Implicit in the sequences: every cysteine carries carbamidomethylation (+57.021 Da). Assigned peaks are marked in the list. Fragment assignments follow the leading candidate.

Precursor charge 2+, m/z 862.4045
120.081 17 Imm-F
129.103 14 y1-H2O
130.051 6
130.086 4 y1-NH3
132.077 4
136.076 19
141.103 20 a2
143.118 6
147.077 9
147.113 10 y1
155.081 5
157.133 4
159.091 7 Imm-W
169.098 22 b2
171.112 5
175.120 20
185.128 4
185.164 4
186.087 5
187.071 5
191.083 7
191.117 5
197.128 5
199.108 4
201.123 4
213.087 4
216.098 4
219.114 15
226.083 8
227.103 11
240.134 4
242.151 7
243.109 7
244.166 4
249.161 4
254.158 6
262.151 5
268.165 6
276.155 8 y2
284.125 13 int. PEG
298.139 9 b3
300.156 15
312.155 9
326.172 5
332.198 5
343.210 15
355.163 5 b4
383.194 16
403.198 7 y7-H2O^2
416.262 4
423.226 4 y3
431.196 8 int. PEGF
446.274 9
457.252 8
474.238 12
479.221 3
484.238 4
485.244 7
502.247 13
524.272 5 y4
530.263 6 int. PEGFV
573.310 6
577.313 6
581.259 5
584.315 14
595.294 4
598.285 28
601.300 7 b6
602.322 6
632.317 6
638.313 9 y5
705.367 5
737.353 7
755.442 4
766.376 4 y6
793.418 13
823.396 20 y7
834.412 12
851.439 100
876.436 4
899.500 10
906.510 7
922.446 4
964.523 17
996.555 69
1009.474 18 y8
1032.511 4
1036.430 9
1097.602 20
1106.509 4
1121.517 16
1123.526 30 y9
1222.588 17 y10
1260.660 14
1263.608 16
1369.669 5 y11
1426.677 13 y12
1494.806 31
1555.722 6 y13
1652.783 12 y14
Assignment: APEGFVNWGQNTFEK, probability 0.99
Mods: none; Calculated monoisotopic mass: 1722.8002 Da; Precursor mass error: -3.3 ppm; Share of listed intensity explained: 28%; Bond coverage: 14 of 14; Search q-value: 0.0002; Species: Streptomyces rimosus; Precursor neutral mass: 1722.794 Da

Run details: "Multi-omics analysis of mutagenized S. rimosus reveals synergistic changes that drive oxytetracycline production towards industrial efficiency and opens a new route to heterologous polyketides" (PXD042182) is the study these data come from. Species: Streptomyces rimosus subsp. rimosus. The digest was prepared with trypsin. These spectra were measured on Q Exactive HF. Peaks come from MaxQuant's processed lists, in which most multiply charged fragments are given as 1+.